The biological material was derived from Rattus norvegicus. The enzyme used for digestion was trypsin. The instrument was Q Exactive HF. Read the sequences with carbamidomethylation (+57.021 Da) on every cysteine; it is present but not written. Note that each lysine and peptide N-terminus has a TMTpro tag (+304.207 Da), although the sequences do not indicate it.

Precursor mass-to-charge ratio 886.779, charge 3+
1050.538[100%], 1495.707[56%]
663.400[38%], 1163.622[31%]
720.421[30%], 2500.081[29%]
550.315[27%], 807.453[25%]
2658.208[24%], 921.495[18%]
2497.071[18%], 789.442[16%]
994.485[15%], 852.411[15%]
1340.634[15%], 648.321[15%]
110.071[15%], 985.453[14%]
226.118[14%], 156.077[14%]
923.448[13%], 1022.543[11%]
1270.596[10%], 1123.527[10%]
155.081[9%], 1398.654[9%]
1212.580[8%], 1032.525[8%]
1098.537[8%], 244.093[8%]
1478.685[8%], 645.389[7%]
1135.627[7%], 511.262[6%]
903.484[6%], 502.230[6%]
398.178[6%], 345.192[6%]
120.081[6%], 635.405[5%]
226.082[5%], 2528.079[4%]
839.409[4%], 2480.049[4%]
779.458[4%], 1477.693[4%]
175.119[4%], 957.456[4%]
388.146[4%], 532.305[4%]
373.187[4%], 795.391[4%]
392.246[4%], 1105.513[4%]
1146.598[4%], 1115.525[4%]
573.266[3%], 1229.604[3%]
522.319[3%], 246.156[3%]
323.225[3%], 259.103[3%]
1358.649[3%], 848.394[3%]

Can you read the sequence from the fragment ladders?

Precursor (3+) at m/z 886.779: neutral mass 2657.315 Da.

Take water plus a proton (19.018) as the start and read the y series from the C-terminus:
y1 156.077: +137.059 = H
y3 398.178: +242.101 = maybe N + Q; order not shown
y4 511.262: +113.084 = L/I
y5 648.321: +137.059 = H
y6 795.391: +147.070 = F
y7 852.411: +57.020 = G
y8 923.448: +71.037 = A
y9 994.485: +71.037 = A
y10 1123.527: +129.042 = E
y11 1270.596: +147.069 = F
y 1398.654: +128.058 = maybe Q, or A + G; order not shown
y 1495.707: +97.053 = P
From the end of the y ladder to the whole peptide (MH+): 1162.62 = unidentified residues

b series, read from the N-terminus, beginning at a proton (1.007):
b1 392.246: +391.239 = S with the terminal +304.21
b3 550.315: +158.069 = maybe A + S, or G + T; order not shown
b4 663.400: +113.085 = L/I
b5 720.421: +57.021 = G
b6 807.453: +87.032 = S
b7 921.495: +114.042 = N
b8 1050.538: +129.043 = E
b9 1163.622: +113.084 = L/I

These steps get as far as S<gap 158.069>LGSNELP<gap 128.058>FEAAGFHL<gap 242.101>H, leaving the gaps open. Each L may be isoleucine.

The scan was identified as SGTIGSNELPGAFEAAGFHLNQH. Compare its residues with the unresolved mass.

- GT: calculated 158.069, observed 158.069
- GA: calculated 128.059, observed 128.058
- NQ: calculated 242.102, observed 242.101
Its calculated mass is 2657.316 Da, and the precursor gives 2657.315.

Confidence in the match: very high, 99%
Identified fragments: 110.071: H immonium, 120.081: F immonium, 155.081: internal-PG, 156.077: y(1), 226.082: internal-NE-H2O, 226.118: internal-PGA, 244.093: internal-NE, 259.103: internal-GSN, 373.187: internal-PGAF, 388.146: internal-GSNE, 392.246: b(1), 398.178: y(3), 502.230: internal-PGAFE, 511.262: y(4), 522.319: a(3), 532.305: b(3)-H2O, 550.315: b(3), 573.266: internal-PGAFEA, 635.405: a(4), 645.389: b(4)-H2O, 648.321: y(5), 663.400: b(4), 720.421: b(5), 779.458: a(6), 789.442: b(6)-H2O, 795.391: y(6), 807.453: b(6), 852.411: y(7), 903.484: b(7)-H2O, 921.495: b(7), 923.448: y(8), 994.485: y(9), 1022.543: a(8), 1032.525: b(8)-H2O, 1050.538: b(8), 1123.527: y(10), 1135.627: a(9), 1146.598: b(9)-NH3, 1163.622: b(9), 1270.596: y(11), 1398.654: y(13), 1477.693: y(14)-H2O, 1478.685: y(14)-NH3, 1495.707: y(14)